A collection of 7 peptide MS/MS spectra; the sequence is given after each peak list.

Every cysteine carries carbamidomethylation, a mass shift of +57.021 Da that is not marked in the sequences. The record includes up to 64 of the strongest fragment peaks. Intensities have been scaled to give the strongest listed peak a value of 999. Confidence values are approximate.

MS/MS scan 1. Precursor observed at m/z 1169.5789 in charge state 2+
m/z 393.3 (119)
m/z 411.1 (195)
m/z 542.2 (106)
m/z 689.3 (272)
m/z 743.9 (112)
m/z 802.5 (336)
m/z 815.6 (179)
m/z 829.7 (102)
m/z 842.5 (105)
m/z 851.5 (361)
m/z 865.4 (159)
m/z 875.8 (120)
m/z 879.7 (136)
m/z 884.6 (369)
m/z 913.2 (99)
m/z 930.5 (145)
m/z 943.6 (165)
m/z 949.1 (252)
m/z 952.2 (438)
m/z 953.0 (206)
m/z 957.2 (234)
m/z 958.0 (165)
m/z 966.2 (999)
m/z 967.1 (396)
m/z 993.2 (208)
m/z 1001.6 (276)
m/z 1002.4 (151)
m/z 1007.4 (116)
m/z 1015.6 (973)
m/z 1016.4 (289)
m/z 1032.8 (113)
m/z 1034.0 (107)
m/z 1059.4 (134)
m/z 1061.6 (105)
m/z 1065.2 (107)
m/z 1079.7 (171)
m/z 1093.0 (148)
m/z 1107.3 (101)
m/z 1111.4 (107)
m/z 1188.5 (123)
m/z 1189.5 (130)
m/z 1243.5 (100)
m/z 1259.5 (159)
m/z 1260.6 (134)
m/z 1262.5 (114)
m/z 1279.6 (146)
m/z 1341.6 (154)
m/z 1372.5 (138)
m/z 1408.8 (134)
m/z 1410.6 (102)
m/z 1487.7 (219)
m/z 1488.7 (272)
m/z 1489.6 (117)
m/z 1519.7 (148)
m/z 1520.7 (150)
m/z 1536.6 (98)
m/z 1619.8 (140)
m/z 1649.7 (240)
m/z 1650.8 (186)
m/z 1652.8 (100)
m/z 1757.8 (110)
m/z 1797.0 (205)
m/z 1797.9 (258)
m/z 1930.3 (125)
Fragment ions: 851.5 = y7+; 1079.7 = y9+; 1279.6 = y11+; 1408.8 = y12+; 1536.6 = y13+; 1649.7 = y14+; 1797.0 = y15+; 411.1 = b3+; 542.2 = b4+; 689.3 = b5+; 802.5 = b6+; 930.5 = b7+; 1059.4 = b8+; 1188.5 = b9+; 1259.5 = b10+; 1372.5 = b11+; 1487.7 = b12+; 884.6 = b14++; 1015.6 = b16++; 1061.6 = y9-H2O+; 1519.7 = y13-NH3+; 393.3 = b3-H2O+; 913.2 = b7-NH3+; 966.2 = b15++ or y8+; 1260.6 = b10+ 13C; 1520.7 = y13-NH3+ 13C; 1650.8 = y14+ 13C; 1797.9 = y15+ 13C
Suggested sequence: CLHMFLQEEAIDR(+10)NYVPGK(+8)
How sure: near certain, 99%
PTMs: a heavy SILAC label on R13 and a heavy SILAC label on K19 | Molecular formula: C90[13C]12H158N22[15N]6O30S2 | Observed mass: 2337.143 Da

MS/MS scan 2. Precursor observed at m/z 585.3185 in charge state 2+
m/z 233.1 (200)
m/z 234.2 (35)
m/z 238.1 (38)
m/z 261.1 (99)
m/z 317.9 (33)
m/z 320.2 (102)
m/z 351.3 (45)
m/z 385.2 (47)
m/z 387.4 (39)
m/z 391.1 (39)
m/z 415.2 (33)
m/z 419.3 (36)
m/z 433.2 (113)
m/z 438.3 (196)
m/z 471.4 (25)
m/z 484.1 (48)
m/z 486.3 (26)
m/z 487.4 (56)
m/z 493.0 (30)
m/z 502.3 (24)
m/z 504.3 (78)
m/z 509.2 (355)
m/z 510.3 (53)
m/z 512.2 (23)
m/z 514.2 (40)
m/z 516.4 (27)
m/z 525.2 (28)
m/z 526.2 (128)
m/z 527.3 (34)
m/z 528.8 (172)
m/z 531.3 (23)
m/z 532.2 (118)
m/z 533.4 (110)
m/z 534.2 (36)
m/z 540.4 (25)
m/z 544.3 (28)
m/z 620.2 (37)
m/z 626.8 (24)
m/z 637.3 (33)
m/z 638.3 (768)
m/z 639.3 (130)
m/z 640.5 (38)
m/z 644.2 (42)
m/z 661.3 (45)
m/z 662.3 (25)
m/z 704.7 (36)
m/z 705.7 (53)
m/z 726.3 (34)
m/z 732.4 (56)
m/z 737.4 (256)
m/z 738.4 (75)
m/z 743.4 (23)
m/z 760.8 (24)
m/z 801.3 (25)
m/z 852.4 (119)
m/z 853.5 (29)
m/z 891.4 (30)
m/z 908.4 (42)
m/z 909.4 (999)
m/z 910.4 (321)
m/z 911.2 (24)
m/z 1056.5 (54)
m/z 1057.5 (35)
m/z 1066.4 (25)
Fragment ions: 238.1 = y2+; 438.3 = y4+; 509.2 = y5+; 638.3 = y6+; 320.2 = y6++; 737.4 = y7+; 852.4 = y8+; 909.4 = y9+; 1056.5 = y10+; 528.8 = y10++; 261.1 = b2+; 433.2 = b4+; 532.2 = b5+; 661.3 = b6+; 732.4 = b7+; 620.2 = y6-H2O+; 891.4 = y9-H2O+; 415.2 = b4-H2O+; 514.2 = b5-H2O+; 801.3 = b8-H2O+; 233.1 = a2+; 504.3 = a5+; 510.3 = y5+ 13C; 639.3 = y6+ 13C; 662.3 = b6+ 13C; 738.4 = y7+ 13C; 853.5 = y8+ 13C; 910.4 = y9+ 13C; 1057.5 = y10+ 13C
Suggested sequence: LFGDVEASLGR(+6)
How sure: near certain, 99%
PTMs: a heavy SILAC label on R11 | Molecular formula: C45[13C]6H82N14O17 | Observed mass: 1168.622 Da

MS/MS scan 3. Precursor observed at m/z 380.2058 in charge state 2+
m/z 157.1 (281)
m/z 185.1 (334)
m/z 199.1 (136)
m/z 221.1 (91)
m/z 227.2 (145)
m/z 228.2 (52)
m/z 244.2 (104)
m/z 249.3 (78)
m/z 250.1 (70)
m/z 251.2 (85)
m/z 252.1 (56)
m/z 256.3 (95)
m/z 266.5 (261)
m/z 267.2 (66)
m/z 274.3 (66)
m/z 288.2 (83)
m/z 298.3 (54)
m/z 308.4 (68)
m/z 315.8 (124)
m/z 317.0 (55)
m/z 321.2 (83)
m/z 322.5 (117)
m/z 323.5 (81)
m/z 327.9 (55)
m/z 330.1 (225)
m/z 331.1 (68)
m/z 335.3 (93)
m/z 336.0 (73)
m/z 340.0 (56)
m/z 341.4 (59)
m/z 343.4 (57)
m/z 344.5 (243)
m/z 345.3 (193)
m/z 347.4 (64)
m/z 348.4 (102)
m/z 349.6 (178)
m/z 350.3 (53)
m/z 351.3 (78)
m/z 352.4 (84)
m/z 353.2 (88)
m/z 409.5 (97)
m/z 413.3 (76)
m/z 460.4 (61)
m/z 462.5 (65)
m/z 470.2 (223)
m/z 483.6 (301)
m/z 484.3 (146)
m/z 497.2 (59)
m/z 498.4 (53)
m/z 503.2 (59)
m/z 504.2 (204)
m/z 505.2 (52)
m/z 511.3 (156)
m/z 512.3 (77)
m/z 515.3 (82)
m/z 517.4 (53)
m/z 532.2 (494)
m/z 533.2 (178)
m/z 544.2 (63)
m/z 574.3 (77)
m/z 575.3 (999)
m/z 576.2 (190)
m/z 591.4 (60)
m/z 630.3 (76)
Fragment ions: 504.2 = y4+; 575.3 = y5+; 288.2 = y5++; 256.3 = b3+; 460.4 = b5+; 157.1 = a2+; 185.1 = y1+ or b2+; 505.2 = y4+ 13C; 576.2 = y5+ 13C
Suggested sequence: ALAFGDR(+10)
How sure: near certain, 98%
PTMs: a heavy SILAC label on R7 | Molecular formula: C27[13C]6H52N6[15N]4O10 | Observed mass: 758.397 Da

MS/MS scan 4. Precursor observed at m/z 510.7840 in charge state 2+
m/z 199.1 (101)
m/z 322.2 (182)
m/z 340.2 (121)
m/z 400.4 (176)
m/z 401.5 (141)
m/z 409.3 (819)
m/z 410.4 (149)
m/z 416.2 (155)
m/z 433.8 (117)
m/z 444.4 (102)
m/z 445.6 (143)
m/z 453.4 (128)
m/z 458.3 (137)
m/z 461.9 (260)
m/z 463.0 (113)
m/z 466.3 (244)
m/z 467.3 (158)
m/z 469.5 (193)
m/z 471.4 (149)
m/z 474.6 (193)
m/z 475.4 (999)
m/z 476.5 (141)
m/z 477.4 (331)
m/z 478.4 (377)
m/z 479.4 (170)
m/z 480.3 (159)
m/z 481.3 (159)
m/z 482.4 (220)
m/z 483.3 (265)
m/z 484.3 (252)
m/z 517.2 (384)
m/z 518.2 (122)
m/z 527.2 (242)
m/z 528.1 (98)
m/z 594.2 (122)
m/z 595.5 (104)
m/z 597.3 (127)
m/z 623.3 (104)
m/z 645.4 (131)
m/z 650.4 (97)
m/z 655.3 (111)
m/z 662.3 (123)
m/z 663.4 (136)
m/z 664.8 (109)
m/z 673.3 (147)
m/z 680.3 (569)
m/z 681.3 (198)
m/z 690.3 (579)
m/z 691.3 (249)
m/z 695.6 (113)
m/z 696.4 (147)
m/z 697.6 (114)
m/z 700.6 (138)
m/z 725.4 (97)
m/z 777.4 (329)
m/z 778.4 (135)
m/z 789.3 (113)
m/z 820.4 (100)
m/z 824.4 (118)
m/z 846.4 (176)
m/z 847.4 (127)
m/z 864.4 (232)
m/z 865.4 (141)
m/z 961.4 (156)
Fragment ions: 690.3 = y6+; 777.4 = y7+; 864.4 = y8+; 527.2 = b5+; 789.3 = b7+; 846.4 = b8+; 673.3 = b6-NH3+ or y6-NH3+; 528.1 = b5+ 13C; 691.3 = y6+ 13C; 778.4 = y7+ 13C; 865.4 = y8+ 13C
Suggested sequence: RSSPVYVGR
How sure: very likely, 90%
PTMs: none | Molecular formula: C44H73N15O13 | Observed mass: 1019.553 Da

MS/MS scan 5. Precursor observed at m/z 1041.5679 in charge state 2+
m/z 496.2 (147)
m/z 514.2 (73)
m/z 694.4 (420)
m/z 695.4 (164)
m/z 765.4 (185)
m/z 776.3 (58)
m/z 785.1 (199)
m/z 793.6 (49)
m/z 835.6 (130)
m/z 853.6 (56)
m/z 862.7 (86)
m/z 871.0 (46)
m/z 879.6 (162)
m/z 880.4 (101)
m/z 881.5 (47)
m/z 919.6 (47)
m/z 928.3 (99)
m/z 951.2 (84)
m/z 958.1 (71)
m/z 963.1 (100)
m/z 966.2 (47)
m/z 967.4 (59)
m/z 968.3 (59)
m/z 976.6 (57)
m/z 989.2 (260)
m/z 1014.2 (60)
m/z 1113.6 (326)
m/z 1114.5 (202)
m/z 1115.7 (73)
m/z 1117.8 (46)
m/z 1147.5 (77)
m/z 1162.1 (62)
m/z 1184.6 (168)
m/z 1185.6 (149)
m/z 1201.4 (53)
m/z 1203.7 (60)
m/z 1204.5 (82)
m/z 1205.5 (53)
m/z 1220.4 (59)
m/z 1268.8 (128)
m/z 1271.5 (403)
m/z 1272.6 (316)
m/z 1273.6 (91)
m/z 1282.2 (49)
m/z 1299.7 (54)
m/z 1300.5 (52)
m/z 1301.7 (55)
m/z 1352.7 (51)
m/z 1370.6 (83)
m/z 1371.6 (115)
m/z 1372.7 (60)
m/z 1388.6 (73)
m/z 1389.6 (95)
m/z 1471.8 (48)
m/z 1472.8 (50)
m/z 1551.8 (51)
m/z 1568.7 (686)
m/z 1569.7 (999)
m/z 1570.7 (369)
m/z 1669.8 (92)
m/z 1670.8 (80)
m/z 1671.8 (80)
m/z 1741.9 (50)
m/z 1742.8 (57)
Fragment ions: 694.4 = y6+; 765.4 = y7+; 879.6 = y8+; 1113.6 = y10+; 1184.6 = y11+; 1271.5 = y12+; 1471.8 = y14+; 1568.7 = y15+; 785.1 = y15++; 1669.8 = y16+; 835.6 = y16++; 871.0 = y17++; 514.2 = b5+; 1203.7 = b12+; 1388.6 = b14+; 1551.8 = y15-NH3+; 496.2 = b5-H2O+; 1299.7 = b13-H2O+; 1370.6 = b14-H2O+; 1371.6 = b14-NH3+; 695.4 = y6+ 13C; 1114.5 = y10+ 13C; 1272.6 = y12+ 13C; 1372.7 = b14-NH3+ 13C; 1472.8 = y14+ 13C; 1670.8 = y16+ 13C
Suggested sequence: EVLATPSLSASFNAPLLDTK(+8)
How sure: near certain, 99%
PTMs: a heavy SILAC label on K20 | Molecular formula: C87[13C]6H152N20[15N]2O31 | Observed mass: 2081.121 Da

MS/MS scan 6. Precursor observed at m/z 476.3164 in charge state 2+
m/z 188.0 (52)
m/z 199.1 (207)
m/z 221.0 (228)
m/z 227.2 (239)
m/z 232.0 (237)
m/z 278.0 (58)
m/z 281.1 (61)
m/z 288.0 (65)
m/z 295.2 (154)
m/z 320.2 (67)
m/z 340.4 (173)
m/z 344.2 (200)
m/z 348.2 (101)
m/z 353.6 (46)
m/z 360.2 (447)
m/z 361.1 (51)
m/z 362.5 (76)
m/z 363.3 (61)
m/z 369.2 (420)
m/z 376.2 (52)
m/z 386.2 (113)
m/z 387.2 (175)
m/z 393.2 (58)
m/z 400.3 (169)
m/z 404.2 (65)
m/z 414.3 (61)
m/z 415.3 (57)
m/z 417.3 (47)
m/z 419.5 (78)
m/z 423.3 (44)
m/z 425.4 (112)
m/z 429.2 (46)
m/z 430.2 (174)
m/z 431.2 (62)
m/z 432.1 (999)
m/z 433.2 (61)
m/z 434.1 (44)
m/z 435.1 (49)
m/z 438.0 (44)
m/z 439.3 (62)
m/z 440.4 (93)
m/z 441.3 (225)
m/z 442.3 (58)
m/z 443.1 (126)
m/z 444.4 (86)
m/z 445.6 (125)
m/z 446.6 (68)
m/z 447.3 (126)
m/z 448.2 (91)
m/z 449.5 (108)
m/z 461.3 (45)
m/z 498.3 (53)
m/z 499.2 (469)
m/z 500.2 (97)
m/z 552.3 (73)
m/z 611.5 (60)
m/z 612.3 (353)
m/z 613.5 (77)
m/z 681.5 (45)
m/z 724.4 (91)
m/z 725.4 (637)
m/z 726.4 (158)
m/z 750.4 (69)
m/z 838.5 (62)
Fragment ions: 400.3 = y3+; 499.2 = y4+; 612.3 = y5+; 725.4 = y6+; 838.5 = y7+; 227.2 = b2+; 340.4 = b3+; 199.1 = a2+; 425.4 = a4+; 500.2 = y4+ 13C; 613.5 = y5+ 13C; 726.4 = y6+ 13C
Suggested sequence: ILLLVQSR(+10)
How sure: near certain, 99%
PTMs: a heavy SILAC label on R8 | Molecular formula: C37[13C]6H80N8[15N]4O11 | Observed mass: 950.618 Da

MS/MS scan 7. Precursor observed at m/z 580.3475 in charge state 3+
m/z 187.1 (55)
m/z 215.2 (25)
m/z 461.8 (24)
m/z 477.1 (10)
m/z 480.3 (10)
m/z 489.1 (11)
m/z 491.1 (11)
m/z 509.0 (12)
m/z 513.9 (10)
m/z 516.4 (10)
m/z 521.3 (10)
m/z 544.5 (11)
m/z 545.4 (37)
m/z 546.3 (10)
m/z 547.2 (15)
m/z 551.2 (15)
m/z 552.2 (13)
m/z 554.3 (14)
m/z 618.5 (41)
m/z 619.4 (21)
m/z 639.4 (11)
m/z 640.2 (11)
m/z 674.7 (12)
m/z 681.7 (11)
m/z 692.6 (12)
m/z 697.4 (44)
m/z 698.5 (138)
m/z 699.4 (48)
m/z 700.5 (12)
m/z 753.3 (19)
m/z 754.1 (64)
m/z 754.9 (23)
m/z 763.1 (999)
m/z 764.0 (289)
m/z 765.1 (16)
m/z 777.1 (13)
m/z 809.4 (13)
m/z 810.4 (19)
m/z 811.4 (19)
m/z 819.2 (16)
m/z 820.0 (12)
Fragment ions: 461.8 = y9++; 618.5 = y12++; 698.5 = y13++; 763.1 = y14++; 215.2 = b2+; 754.1 = y14-H2O++; 187.1 = a2+
Suggested sequence: TIECISLIGLAVGK(+4)EK(+4)
How sure: very likely, 90%
PTMs: a SILAC label on K14 and a SILAC label on K16 | Molecular formula: C76H127[2H]8N19O24S | Observed mass: 1738.021 Da

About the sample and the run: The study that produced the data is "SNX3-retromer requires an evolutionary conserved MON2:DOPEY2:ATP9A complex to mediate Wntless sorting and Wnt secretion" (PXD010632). The material is from Homo sapiens. Sample conditions: strain: RPE-1; material: cell lysate; extract: GFP nanotrap immunoprecipitation; silac channels: GFP (light), GFP-SNX3 (medium), GFP-SNX12 (heavy). For digestion, trypsin was used. Mass spectrometer LTQ Orbitrap Velos, fragmentation CID. Fragment masses are of low resolution, good to about 0.5 m/z.